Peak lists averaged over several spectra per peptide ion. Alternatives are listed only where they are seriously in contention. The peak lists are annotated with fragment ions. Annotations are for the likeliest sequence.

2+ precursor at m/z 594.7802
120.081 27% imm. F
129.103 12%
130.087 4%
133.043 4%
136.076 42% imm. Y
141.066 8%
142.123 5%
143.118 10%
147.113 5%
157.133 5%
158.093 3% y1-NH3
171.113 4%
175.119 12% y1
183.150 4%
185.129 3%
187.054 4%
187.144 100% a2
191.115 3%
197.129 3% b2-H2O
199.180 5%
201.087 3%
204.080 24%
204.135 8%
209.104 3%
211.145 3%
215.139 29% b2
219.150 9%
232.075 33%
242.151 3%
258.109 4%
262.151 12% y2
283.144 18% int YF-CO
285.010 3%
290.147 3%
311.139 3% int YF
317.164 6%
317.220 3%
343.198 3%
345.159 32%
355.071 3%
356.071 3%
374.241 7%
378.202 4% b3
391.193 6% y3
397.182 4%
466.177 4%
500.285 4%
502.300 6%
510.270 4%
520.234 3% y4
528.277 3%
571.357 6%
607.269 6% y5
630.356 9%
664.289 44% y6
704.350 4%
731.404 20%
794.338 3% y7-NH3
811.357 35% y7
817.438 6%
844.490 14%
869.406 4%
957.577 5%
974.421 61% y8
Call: TIYFGSEESR [firm]
Explained intensity: 56%; Protein match: Fructose-bisphosphate aldolase class 1 (fbaB, P0A991); Order taken from the database: T1-I2

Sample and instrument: The material is from Escherichia coli. Fragmentation used: HCD.